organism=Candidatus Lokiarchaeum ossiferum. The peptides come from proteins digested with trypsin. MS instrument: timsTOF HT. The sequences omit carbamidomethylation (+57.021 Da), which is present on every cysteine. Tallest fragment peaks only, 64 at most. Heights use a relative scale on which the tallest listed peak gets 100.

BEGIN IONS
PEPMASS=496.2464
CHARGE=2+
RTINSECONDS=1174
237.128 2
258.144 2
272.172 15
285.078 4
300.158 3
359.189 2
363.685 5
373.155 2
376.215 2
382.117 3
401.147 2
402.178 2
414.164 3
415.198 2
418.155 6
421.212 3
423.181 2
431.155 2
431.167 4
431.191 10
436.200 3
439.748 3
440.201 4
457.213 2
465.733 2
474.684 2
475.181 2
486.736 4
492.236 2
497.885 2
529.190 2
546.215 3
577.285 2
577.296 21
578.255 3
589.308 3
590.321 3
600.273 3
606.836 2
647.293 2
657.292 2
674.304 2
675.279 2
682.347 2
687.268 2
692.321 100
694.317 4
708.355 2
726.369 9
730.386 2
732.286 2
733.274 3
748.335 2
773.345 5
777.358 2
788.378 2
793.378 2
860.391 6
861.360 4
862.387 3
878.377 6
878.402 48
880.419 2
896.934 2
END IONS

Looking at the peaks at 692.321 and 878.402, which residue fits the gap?
The residue matching the gap of 186.081 is tryptophan (W), residue mass 186.079.

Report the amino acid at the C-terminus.
K, that is, lysine.

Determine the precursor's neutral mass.
Using (m/z − 1.00728) × 2, the mass is 990.478 Da.

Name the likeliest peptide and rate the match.
IWDSNTQK
Certainty: high

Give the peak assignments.
y2-NH3 (258.144) | a2 (272.172) | y3-NH3 (359.189) | y3 (376.215) | b3 (415.198) | internal-DSNT (418.155) | y7-NH3^2+ (431.191) | y5 (577.296) | y6-H2O (674.304) | y6 (692.321) | y7-H2O (860.391) | y7 (878.402)

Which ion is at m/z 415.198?
m/z 415.198 = b3; the first 3 residues (IWD), charge 1+.

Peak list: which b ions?
b3.

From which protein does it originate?
Transcription regulator TrmB N-terminal domain-containing protein (NEF87_001274, A0ABY6HQY6), residues 280 to 287 (other genes whose proteins hold it: 1).

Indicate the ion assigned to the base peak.
At m/z 692.321: y6, corresponding to the last 6 residues (DSNTQK), charge 1+.